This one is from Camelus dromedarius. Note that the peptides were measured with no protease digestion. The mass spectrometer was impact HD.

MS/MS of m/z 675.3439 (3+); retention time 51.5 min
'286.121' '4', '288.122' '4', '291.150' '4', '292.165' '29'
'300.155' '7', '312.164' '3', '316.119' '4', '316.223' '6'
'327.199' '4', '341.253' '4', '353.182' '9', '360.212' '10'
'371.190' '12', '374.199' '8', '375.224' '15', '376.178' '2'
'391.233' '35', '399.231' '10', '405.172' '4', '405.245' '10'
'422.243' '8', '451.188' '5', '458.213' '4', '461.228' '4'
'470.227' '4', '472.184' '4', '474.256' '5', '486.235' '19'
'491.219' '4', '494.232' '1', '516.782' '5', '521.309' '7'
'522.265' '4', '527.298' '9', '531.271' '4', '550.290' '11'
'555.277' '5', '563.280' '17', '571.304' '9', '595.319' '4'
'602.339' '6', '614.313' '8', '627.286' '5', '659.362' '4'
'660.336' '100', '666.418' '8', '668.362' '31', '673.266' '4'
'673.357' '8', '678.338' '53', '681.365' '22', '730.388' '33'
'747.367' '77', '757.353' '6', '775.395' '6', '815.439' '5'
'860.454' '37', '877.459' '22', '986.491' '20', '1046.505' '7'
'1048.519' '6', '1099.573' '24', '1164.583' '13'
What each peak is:
375.224  y3+
563.280  y5+
660.336  y6+
747.367  y7+
860.454  y8+
1046.505  y10+
292.165  b2+
391.233  b3+
602.339  b5+
659.362  b6+
730.388  b7+
877.459  b8+
1164.583  b11+
286.121  internal-PGM
300.155  internal-GEI
527.298  internal-PGMIK
Leading candidate: YKVPNGAFTGEISPGMIKD, 0.99
Mods: none
Chemical formula: C91H142N22O28S
Calculated mass: 2023.0085 Da
Precursor error: +0.7 ppm
Bond coverage: 12 of 18
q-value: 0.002
Protein's organism: Camelus dromedarius
Observed mass: 2023.010 Da
Order taken from the database: Y1-K2, P4-N5, G10-E11, G15-M16, I17-D19